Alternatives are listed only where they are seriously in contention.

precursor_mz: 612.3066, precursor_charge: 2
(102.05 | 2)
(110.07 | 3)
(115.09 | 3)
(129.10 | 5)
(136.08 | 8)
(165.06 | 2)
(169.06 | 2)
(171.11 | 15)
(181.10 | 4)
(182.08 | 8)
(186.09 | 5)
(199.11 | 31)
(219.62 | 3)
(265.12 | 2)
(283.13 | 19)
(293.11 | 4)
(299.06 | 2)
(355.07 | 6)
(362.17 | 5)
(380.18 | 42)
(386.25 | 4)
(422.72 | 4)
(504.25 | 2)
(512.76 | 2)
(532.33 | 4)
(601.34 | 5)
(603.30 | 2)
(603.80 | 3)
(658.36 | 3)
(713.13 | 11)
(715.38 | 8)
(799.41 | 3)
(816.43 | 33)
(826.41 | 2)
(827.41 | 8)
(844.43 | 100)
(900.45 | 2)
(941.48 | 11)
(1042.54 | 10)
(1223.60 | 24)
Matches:
* RTKSQGGEPTY	99%
Bonds covered: 7 of 10
From protein: Profilin-2 (PFN2, P35080)
Protein positions: 89-99
Species: Homo sapiens
Stretches of unproven order: R1-K3, S4-Q5
Ion assignments:
- 844.43: b8
- 380.18: y3
- 816.43: a8
- 199.11: int(PT)
- 1223.60: precursor
- 283.13: y2
- 171.11: int(PT-CO)
- 941.48: b9
- 1042.54: b10
- 182.08: y1
- 715.38: b7
- 136.08: imm(Y)
- 186.09: int(QG)
- 362.17: y3-H2O
- 601.34: b5
- 422.72: b8^2
- 181.10: int(PT-H2O)
- 386.25: b3
- 658.36: b6
- 603.80: precursor-NH3^2
- 826.41: b8-H2O
- 512.76: b10-H2O^2
- 265.12: y2-H2O
- 102.05: imm(E)
- 603.30: precursor-H2O^2

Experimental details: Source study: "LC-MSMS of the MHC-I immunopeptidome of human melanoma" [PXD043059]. Sampled organism(s): Homo sapiens. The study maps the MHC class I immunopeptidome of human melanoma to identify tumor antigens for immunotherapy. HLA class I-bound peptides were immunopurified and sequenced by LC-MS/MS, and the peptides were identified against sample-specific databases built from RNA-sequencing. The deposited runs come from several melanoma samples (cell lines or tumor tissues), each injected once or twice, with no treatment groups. Sample details: extract: MHC class I immunoprecipitated peptides. Measurement was carried out with no protease digestion. Instrument: orbitrap.